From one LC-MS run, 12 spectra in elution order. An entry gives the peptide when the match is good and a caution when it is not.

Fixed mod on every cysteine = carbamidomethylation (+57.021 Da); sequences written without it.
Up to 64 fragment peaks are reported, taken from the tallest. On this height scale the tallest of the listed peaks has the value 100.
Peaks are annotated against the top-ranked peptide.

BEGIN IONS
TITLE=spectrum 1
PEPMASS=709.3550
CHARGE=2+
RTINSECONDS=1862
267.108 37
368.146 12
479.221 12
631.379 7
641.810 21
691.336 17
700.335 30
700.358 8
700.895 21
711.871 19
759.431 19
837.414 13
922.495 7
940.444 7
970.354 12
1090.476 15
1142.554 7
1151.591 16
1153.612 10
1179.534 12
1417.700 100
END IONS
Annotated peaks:
m/z 631.379: y5
m/z 759.431: y6 +Q
m/z 922.495: y7 +Y
m/z 1151.591: y9 +TQ
m/z 267.108: b2 +EH
m/z 1142.554: b9
m/z 700.358: p-H2O^2
m/z 1417.700: p
Putative peptide: EHTQYQEILEK (strong)
Backbone bonds with an ion: 5 of 10; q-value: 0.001

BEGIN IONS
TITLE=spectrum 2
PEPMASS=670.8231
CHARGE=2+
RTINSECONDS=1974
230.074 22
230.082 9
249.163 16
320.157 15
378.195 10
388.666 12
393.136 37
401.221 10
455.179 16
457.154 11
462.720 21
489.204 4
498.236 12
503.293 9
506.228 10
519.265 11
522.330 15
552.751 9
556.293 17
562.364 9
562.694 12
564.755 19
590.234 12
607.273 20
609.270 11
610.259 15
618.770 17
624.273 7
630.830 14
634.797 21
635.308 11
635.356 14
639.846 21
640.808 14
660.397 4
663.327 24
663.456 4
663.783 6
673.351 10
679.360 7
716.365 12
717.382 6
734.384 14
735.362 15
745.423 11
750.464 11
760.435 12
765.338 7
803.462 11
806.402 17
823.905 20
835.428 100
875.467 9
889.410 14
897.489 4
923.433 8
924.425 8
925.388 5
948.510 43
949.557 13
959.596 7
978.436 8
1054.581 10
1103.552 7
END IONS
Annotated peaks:
m/z 503.293: y5
m/z 734.384: y8 +SSG
m/z 835.428: y9 +T
m/z 948.510: y10 +I
m/z 556.293: y11^2 +Y
m/z 230.074: b2 +ND
m/z 393.136: b3 +Y
m/z 506.228: b4 +I
m/z 607.273: b5 +T
m/z 716.365: y8-H2O
m/z 489.204: b4-NH3
m/z 978.436: b10-H2O
Putative peptide: NDYITSSGGTLGR (strong)
Backbone bonds with an ion: 5 of 12; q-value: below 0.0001; From protein: PA14 domain-containing protein (SAMN05444388_1273, A0A1M5W9W2); Organism: Flavobacterium johnsoniae

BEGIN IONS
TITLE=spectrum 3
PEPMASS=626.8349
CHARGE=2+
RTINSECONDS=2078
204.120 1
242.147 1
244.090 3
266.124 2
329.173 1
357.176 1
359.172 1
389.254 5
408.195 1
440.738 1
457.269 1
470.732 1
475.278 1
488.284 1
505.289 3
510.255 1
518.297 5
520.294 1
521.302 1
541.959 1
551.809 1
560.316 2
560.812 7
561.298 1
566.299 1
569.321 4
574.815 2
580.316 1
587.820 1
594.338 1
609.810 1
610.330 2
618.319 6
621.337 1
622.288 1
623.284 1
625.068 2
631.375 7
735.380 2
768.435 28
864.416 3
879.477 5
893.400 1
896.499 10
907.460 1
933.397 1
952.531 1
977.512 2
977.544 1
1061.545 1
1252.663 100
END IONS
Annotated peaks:
m/z 389.254: y3 +ITR
m/z 518.297: y4 +E
m/z 631.375: y5 +I
m/z 768.435: y6 +H
m/z 896.499: y7 +Q
m/z 505.289: y8^2 +L
m/z 569.321: y9^2 +Q
m/z 244.090: b2 +DQ
m/z 357.176: b3 +L
m/z 622.288: b5 +QH
m/z 735.380: b6 +I
m/z 864.416: b7 +E
m/z 977.512: b8 +I
m/z 879.477: y7-NH3
m/z 560.316: y9-H2O^2
m/z 560.812: y9-NH3^2
m/z 1061.545: b9-NH3
m/z 618.319: p-NH3^2
m/z 1252.663: p
m/z 242.147: int QL
m/z 266.124: int QH
Putative peptide: DQLQHIEITR (weak); DQLQHLEITR (weak)
The I/L forms fit the peaks equally well.

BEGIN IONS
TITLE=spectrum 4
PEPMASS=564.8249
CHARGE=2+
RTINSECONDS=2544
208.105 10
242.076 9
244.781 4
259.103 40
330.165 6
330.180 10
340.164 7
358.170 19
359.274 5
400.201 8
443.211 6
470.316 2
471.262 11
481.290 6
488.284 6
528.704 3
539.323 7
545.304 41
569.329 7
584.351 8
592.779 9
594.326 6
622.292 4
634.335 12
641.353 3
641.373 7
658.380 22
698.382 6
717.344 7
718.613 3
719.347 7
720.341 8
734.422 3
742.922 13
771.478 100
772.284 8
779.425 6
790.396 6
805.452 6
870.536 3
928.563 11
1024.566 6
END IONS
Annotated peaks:
m/z 488.284: y5
m/z 545.304: y6 +G
m/z 658.380: y7 +I
m/z 771.478: y8 +L
m/z 870.536: y9 +V
m/z 259.103: b3 +NSG
m/z 358.170: b4 +V
m/z 471.262: b5 +L
m/z 584.351: b6 +I
m/z 641.353: b7 +G
m/z 698.382: b8 +G
m/z 242.076: b3-NH3
m/z 340.164: b4-H2O
Putative peptide: NSGVLIGGNIGK (very strong)
Backbone bonds with an ion: 6 of 11; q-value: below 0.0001; From protein: Dihydroorotate dehydrogenase (quinone) (pyrD, A5FHT2); Organism: Flavobacterium johnsoniae

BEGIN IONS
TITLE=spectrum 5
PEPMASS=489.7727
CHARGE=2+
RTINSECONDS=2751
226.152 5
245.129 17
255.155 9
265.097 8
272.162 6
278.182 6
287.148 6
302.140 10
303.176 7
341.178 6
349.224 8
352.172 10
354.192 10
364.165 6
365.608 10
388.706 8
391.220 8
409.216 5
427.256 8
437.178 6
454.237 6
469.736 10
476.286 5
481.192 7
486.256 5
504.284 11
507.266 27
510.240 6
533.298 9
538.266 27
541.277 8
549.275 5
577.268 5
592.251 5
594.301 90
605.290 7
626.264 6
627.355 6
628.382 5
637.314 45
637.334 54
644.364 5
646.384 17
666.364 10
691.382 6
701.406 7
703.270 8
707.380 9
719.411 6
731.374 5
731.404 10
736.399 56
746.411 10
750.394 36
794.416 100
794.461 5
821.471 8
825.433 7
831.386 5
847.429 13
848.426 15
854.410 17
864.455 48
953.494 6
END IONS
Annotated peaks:
m/z 507.266: y4
m/z 594.301: y5 +S
m/z 707.380: y6 +L
m/z 354.192: y6^2
m/z 794.416: y7 +S
m/z 272.162: b3 +LAS
m/z 577.268: y5-NH3
m/z 388.706: y7-H2O^2
m/z 847.429: y8-H2O
m/z 848.426: y8-NH3
Putative peptide: LASLSAFNR (strong)
Backbone bonds with an ion: 4 of 8; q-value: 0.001; From protein: Short-chain dehydrogenase/reductase SDR (Fjoh_4444, A5FBG6); Organism: Flavobacterium johnsoniae
Apparently also in the isolation window: LQVVESFR (2+), giving y3 409.216, y5 637.334, y6 736.399, y7 864.455

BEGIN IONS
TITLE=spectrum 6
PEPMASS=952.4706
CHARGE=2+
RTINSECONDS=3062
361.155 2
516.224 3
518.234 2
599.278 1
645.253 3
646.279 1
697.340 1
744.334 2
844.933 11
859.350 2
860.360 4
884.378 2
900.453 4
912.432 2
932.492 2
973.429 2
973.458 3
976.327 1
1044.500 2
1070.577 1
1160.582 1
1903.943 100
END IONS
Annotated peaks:
m/z 932.492: y9
m/z 844.933: y15^2
m/z 516.224: b4
m/z 645.253: b5 +E
m/z 744.334: b6 +V
m/z 859.350: b7 +D
m/z 900.453: y16-NH3^2
m/z 1903.943: p
Putative peptide: SQHYEVDIAQSDIVTAK (strong)
Backbone bonds with an ion: 6 of 16; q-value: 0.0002; From protein: Outer membrane efflux protein (Fjoh_4485, A5FBD6); Organism: Flavobacterium johnsoniae

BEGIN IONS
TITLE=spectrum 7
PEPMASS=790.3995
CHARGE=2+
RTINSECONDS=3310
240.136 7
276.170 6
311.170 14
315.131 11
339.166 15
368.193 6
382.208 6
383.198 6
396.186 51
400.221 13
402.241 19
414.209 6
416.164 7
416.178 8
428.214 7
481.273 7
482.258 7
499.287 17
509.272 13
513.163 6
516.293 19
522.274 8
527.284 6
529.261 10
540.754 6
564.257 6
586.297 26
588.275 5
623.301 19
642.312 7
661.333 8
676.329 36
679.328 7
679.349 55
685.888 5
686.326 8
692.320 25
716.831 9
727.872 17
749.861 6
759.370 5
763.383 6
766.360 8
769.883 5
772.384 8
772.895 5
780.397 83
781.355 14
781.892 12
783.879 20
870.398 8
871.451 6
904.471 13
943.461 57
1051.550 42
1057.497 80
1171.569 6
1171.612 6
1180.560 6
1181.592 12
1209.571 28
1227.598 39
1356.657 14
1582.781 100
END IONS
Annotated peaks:
m/z 692.320: y7
m/z 904.471: y9 +IV
m/z 1051.550: y10 +F
m/z 400.221: b4
m/z 529.261: b5 +E
m/z 676.329: b6 +F
m/z 311.170: b3-H2O
m/z 382.208: b4-H2O
m/z 772.384: b7-NH3
m/z 871.451: b8-NH3
m/z 781.892: p-NH3^2
Putative peptide: INTAEFIVSNSDAAK (strong)
Backbone bonds with an ion: 4 of 14; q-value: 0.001; From protein: Probable GTP-binding protein EngB (engB, A5FIZ1); Organism: Flavobacterium johnsoniae

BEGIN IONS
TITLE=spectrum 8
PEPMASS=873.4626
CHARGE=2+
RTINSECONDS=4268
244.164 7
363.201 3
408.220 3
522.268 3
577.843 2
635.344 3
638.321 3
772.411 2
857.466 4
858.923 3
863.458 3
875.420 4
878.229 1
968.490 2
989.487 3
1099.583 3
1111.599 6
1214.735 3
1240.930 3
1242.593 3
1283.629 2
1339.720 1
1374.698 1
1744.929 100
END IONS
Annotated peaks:
m/z 244.164: y2 +PK
m/z 635.344: y5 +EVY
m/z 863.458: y7 +ID
m/z 1111.599: b9
m/z 1339.720: b11 +EV
Putative peptide: LREELELIDEVYPK (strong)
Backbone bonds with an ion: 4 of 13; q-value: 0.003; From protein: Peptide chain release factor 3 (prfC, A0A1M6S857); Organism: Flavobacterium johnsoniae

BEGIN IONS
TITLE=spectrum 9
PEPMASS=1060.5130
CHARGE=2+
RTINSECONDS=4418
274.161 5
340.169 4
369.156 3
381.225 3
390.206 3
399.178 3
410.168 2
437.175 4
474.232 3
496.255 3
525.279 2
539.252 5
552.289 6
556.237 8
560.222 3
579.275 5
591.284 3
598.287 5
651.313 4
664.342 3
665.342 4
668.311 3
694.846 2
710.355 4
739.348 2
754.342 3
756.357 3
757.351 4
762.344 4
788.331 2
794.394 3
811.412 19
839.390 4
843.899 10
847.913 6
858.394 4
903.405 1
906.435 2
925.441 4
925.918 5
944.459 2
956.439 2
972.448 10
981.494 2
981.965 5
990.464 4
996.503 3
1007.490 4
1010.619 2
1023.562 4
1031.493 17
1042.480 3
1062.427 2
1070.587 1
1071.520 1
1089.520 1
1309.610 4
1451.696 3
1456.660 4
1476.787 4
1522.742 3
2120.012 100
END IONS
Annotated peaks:
m/z 381.225: y3 +HPK
m/z 496.255: y4 +D
m/z 664.342: y6 +PA
m/z 811.412: y7 +F
m/z 1031.493: y9 +GY
m/z 1451.696: y13
m/z 1522.742: y14 +A
m/z 598.287: b5
m/z 756.357: b7 +AS
m/z 990.464: b9 +SF
m/z 1089.520: b10 +V
m/z 1309.610: b12 +GY
m/z 1456.660: b13 +F
m/z 794.394: y7-NH3
m/z 651.313: b6-H2O
m/z 972.448: b9-H2O
m/z 1071.520: b10-H2O
m/z 2120.012: p
Putative peptide: SALYYASSFVGYFPADHPK (very strong)
Backbone bonds with an ion: 9 of 18; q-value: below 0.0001; From protein: Cell division protein FtsI (Penicillin-binding protein 3) (SAMN05444388_10195, A0A1M5FTV0); Organism: Flavobacterium johnsoniae

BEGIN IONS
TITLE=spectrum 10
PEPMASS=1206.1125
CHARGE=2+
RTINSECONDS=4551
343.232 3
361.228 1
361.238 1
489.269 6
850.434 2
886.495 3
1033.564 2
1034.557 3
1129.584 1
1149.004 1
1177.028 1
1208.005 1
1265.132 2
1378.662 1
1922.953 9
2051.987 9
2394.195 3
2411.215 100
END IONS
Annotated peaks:
m/z 343.232: y3 +PVK
m/z 886.495: y9
m/z 1033.564: y10 +F
m/z 1922.953: y18
m/z 2051.987: y19 +E
m/z 489.269: b4
m/z 850.434: b7 +PTY
m/z 1378.662: b12
m/z 2411.215: p
Putative peptide: FVIEPTYNDAEVFSTNGLAPVK (strong)
Backbone bonds with an ion: 6 of 21; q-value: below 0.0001; From protein: WG containing repeat-containing protein (SAMN05444388_101841, A0A1M5HFM2); Organism: Flavobacterium johnsoniae

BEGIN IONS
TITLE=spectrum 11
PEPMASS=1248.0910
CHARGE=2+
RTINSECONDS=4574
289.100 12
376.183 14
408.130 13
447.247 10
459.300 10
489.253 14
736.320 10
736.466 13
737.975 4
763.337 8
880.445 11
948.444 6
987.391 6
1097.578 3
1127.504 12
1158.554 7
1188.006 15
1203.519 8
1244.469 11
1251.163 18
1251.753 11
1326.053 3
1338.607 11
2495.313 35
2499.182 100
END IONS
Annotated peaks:
m/z 459.300: y4
m/z 880.445: y7 +EEY
m/z 1158.554: y9 +MF
m/z 736.320: b7
Putative peptide: VGTAYEDPYLDLMFEEYSKPK (weak)

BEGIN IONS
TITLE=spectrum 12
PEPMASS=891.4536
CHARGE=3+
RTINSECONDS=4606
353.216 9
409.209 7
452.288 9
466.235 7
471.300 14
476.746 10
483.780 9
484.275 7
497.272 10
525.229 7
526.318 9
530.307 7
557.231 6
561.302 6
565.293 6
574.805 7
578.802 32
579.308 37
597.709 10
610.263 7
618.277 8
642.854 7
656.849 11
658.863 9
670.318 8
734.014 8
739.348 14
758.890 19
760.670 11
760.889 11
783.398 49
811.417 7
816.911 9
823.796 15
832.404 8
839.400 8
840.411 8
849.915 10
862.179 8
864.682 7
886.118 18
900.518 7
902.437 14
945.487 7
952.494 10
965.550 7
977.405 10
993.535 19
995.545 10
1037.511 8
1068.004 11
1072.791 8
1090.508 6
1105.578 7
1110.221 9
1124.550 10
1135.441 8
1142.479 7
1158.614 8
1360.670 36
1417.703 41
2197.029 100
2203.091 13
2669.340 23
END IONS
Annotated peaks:
m/z 839.400: y7
m/z 476.746: y8^2 +L
m/z 574.805: y10^2 +PV
m/z 1360.670: y12 +PD
m/z 1417.703: y13 +G
m/z 758.890: y14^2 +V
m/z 840.411: y15^2 +Y
m/z 945.487: y17^2 +PI
m/z 2203.091: y21
m/z 783.398: b9
m/z 993.535: b11 +PI
m/z 409.209: int PDPV
Putative peptide: LIGADAAGNPIYVGPDPVLTQFSDNK (strong)
Backbone bonds with an ion: 9 of 25; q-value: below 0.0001; From protein: Outer membrane efflux protein (Fjoh_1671, A5FJB2); Organism: Flavobacterium johnsoniae

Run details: Derived from Flavobacterium johnsoniae. The study asks what the TamA-like lipoprotein TamL does in the Bacteroidota Flavobacterium johnsoniae, using an IPTG-controlled TamL depletion strain. Cells were grown with IPTG (TamL expressed) or without it (TamL depleted), and outer membrane fractions and outer membrane vesicles were compared by label-free proteomics, with lipidomics and pull-downs as further analyses. Proteins were proteolysed with trypsin. What were the spectra measured on? timsTOF Pro.